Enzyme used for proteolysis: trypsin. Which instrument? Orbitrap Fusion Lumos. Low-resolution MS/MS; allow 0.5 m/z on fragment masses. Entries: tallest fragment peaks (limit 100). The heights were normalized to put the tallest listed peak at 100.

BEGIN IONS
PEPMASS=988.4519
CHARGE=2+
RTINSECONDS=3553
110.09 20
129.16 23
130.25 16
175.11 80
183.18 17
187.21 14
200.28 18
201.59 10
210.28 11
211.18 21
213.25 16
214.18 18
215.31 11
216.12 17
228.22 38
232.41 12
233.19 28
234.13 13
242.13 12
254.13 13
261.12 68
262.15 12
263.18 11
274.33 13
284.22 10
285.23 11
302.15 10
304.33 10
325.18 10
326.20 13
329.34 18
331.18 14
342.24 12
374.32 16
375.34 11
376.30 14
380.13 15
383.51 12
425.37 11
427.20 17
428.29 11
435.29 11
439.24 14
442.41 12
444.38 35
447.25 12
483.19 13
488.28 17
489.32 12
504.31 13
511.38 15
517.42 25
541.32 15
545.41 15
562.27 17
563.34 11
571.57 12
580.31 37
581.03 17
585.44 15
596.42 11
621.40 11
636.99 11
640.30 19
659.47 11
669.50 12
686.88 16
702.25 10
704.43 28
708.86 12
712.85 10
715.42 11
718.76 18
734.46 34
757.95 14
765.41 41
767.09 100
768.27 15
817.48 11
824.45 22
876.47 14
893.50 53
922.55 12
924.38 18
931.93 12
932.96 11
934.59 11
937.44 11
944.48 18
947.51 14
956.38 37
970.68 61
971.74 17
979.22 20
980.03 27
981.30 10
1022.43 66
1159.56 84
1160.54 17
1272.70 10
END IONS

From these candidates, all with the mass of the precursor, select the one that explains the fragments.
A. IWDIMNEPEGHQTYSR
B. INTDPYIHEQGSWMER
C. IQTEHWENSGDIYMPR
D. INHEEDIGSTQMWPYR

INTDPYIHEQGSWMER, labeled B. The b and y ions that match come to 6 for A, 22 for B, 6 for C and 7 for D.

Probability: 99%
Peak assignments: [(175.11, "y1"), (304.33, "y2"), (435.29, "y3"), (621.40, "y4"), (765.41, "y6"), (893.50, "y7"), (1022.43, "y8"), (1159.56, "y9"), (580.31, "y9 2+"), (1272.70, "y10"), (636.99, "y10 2+"), (767.09, "y12 2+"), (824.45, "y13 2+"), (228.22, "b2"), (329.34, "b3"), (444.38, "b4"), (541.32, "b5"), (704.43, "b6"), (817.48, "b7"), (876.47, "y7-NH3"), (210.28, "b2-H2O"), (211.18, "b2-NH3"), (427.20, "b4-NH3"), (200.28, "a2"), (110.09, "imm. H"), (1160.54, "y9 isotope")]